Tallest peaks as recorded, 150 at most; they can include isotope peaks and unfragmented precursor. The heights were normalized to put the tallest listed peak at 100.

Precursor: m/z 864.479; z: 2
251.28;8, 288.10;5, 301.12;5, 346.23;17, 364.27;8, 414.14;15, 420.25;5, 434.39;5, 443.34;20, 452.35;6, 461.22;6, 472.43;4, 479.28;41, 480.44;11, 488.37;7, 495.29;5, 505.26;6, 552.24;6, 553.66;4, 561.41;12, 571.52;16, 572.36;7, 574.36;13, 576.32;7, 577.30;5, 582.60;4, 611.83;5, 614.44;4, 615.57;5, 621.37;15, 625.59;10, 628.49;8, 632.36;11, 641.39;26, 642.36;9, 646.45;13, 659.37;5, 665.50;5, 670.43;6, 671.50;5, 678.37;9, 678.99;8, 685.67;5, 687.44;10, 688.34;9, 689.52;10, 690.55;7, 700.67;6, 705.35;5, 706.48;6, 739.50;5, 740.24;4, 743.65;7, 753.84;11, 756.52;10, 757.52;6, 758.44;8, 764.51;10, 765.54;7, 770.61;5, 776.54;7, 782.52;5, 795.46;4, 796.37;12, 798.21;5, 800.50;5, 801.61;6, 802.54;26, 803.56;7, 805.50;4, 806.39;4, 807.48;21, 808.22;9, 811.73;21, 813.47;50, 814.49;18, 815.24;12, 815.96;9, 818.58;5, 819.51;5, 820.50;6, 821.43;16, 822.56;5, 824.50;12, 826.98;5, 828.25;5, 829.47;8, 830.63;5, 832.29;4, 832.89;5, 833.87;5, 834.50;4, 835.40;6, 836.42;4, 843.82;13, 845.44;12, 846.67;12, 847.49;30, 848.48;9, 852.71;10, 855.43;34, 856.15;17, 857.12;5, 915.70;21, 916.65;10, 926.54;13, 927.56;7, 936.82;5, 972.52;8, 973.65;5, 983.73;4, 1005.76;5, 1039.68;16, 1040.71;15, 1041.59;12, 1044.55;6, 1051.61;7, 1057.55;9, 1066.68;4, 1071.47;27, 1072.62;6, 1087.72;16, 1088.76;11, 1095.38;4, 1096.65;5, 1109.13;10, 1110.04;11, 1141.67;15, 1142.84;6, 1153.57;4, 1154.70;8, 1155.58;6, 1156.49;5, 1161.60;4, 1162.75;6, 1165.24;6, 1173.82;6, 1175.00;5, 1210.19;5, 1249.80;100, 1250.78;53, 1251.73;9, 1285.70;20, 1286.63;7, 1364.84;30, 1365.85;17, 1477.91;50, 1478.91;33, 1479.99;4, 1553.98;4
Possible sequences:
1. HIIDPILIGDSEHIR (firm)
Formula: C77H126N22O23; Monoisotopic mass: 1726.9366 Da; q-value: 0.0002; From protein: Phosphate acetyltransferase (BAE27_13435, A0A1E7YSK6); Species: Acidithiobacillus caldus; Measured neutral mass: 1726.943 Da; Order not shown by the fragments: H1-I2, S11-I14
Identified fragments: 251.28: b2 | 346.23: b3-H2O | 364.27: b3 | 479.28: b4 | 480.44: b4 iso1 | 576.32: b5 | 625.59: y11²⁺ | 641.39: y5 | 642.36: y5 iso1 | 689.52: b6 | 756.52: y6 | 757.52: y6 iso1 | 795.46: y7-H2O | 796.37: y7-NH3 or y14²⁺ | 802.54: b7 | 803.56: b7 iso1 | 813.47: y7 | 814.49: y7 iso1 | 855.43: p-H2O²⁺ | 915.70: b8 | 916.65: b8 iso1 | 926.54: y8 | 927.56: y8 iso1 | 1039.68: y9 | 1087.72: b10 | 1088.76: b10 iso1 | 1249.80: y11 | 1250.78: y11 iso1 | 1285.70: b12-H2O | 1286.63: b12-H2O iso1 | 1364.84: y12 | 1365.85: y12 iso1 | 1477.91: y13 | 1478.91: y13 iso1 | 1553.98: b14

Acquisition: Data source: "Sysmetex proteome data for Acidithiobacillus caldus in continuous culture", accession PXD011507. Origin (species): Acidithiobacillus caldus. Recorded for this sample: strain: DSM 8584; genome: GCF_000175575.2; setting: axenic continuous culture, 38 °C; medium: Mackintosh basal salt medium with 5 mM potassium tetrathionate, pH 2.0. The proteins underwent trypsin digestion. Tandem mass spectra were obtained on LTQ Orbitrap Elite by means of CID fragmentation. Fragment masses are of low resolution, good to about 0.5 m/z.